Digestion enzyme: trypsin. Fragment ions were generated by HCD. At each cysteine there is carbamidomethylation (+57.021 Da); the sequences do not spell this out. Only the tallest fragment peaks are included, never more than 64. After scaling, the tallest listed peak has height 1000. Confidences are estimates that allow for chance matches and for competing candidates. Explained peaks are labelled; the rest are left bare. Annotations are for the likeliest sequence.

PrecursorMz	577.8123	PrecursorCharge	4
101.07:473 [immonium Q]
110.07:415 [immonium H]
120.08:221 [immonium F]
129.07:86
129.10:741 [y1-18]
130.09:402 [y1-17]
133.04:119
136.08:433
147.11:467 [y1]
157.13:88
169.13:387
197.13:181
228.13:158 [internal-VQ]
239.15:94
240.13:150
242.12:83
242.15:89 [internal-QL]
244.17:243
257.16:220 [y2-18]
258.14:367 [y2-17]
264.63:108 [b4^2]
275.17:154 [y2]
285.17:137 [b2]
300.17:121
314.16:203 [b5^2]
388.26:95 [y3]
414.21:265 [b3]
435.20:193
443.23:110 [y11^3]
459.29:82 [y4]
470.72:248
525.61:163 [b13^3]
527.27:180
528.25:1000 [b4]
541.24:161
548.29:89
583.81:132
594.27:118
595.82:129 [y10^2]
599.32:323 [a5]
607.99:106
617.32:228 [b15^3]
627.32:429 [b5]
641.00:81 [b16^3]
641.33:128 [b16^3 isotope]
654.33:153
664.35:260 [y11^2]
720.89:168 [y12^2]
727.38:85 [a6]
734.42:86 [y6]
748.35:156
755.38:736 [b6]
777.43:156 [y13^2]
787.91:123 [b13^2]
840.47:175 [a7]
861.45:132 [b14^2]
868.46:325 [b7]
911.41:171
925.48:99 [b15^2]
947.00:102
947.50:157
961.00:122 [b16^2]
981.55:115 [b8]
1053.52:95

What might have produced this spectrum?
RQENVQLLHGRQDFQALQK
Estimated confidence: 99%

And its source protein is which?
Keratinocyte-associated protein 3 (Krtcap3, Q8K177), residues 219 to 237.